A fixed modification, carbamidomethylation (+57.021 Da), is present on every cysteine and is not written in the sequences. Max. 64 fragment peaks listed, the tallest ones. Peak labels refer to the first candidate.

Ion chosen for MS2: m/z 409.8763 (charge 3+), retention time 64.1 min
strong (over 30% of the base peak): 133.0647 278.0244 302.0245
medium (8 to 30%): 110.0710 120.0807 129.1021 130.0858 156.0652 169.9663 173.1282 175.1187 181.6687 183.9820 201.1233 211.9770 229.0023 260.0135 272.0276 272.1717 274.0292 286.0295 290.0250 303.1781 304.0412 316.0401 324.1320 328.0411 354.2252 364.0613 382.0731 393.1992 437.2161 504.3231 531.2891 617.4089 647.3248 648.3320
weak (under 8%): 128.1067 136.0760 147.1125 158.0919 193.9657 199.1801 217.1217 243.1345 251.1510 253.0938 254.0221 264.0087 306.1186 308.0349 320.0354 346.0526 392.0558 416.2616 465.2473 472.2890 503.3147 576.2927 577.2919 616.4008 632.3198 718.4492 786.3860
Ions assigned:
* 175.1187 = y1 +R
* 303.1781 = y3 +AG
* 416.2616 = y4 +L
* 531.2891 = y5 +D
* 253.0938 = b2 +HD
* 324.1320 = b3 +A
* 437.2161 = b4 +L
* 158.0919 = y1-NH3
* 306.1186 = b3-H2O
* 110.0710 = imm(H)
* 136.0760 = imm(Y)
Top candidate: HDALPYDLAGR (probable)
Modified residues: none | Elemental formula: C54H82N16O17 | Precursor error: +2.2 ppm | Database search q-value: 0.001 | Source protein: Coenzyme A biosynthesis bifunctional protein CoaBC (coaBC, P9WNZ1) | Observed mass: 1226.607 Da | Order taken from the database: H1-D2, P5-Y6, A9-G10

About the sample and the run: The sample analysed here came from Mycobacterium tuberculosis H37Rv. The study uses induction of the ribosome-stalling toxin VapC4 in Mycobacterium tuberculosis to find newly synthesized proteins and help annotate open reading frames. A vapC4 expression plasmid was induced (or not) with anhydrotetracycline in a parental strain and a vapBC4 deletion strain, and nascent proteins were labelled and enriched. Digestion was done with trypsin. Mass spectrometer: Orbitrap Eclipse.